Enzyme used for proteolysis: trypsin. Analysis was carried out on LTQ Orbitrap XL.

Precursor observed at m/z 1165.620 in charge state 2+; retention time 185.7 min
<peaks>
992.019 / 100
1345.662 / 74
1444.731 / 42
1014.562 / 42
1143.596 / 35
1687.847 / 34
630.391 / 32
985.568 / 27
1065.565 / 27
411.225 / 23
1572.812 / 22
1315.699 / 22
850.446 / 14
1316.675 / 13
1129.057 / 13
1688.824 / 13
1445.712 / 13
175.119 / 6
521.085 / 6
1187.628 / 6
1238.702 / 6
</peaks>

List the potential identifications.
SIFPVVDKVSDEPTADLLTQR
Estimated confidence: confident

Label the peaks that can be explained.
y1 (175.119) | y5 (630.391) | y9 (1014.562) | y10 (1143.596) | y12 (1345.662) | y13 (1444.731) | y14 (1572.812) | y15 (1687.847) | y18++ (992.019) | y19++ (1065.565) | b9 (985.568) | b11 (1187.628) | b12 (1316.675) | int PVVD (411.225)

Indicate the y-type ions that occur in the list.
y1, y5, y9, y10, y12, y13, y14, y15, y18 and y19.

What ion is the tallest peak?
Peak m/z 992.019 -> y18++: the last 18 residues (PVVDKVSDEPTADLLTQR), charge 2+.

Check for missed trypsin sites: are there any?
1 found, after K8.